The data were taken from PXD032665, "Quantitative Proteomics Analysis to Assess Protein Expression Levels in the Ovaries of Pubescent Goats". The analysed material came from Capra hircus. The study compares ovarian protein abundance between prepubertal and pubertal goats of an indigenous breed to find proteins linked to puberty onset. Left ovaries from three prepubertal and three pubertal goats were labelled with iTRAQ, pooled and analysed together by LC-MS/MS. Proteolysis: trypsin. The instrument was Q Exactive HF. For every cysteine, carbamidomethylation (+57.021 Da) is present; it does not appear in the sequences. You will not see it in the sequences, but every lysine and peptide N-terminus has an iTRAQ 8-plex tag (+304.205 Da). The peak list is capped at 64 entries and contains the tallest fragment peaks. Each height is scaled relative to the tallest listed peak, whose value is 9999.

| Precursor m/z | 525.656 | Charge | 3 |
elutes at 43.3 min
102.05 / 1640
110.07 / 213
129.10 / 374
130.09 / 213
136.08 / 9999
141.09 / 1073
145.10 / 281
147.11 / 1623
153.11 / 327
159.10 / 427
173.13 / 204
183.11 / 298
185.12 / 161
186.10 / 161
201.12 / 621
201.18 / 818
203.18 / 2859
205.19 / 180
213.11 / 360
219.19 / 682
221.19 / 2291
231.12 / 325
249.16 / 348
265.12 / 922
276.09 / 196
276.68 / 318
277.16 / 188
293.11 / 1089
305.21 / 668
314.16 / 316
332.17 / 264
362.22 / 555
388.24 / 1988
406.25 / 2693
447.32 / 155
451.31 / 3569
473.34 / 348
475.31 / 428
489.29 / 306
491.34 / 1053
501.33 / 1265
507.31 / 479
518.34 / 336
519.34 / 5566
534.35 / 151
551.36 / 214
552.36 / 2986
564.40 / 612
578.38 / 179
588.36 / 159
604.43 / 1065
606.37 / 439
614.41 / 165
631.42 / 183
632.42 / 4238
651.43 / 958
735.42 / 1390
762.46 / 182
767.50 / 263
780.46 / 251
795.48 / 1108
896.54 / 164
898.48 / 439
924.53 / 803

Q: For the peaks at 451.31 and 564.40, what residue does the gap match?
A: The spacing comes out at 113.09. That corresponds to leucine or isoleucine (L/I), residue mass 113.08.

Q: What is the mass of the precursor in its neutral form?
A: Evaluating 3 × (m/z − 1.00728) gives 1573.946 Da.

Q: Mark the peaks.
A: 451.31 (y1), 564.40 (y2), 406.25 (b1), 507.31 (b2), 606.37 (b3), 735.42 (b4), 898.48 (b5), 489.29 (b2-H2O), 588.36 (b3-H2O), 578.38 (a3), 102.05 (imm. E), 136.08 (imm. Y)

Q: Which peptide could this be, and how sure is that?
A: TTVEYLIK
Match confidence: high

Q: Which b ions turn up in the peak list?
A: b1, b2, b3, b4 and b5.

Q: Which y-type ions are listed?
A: y1 and y2.

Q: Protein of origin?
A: Acetyl-CoA carboxylase 1 (A0A8C2RTL3), residues 626 to 633; it is shared, with other genes numbering 5.

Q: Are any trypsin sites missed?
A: No missed cleavages.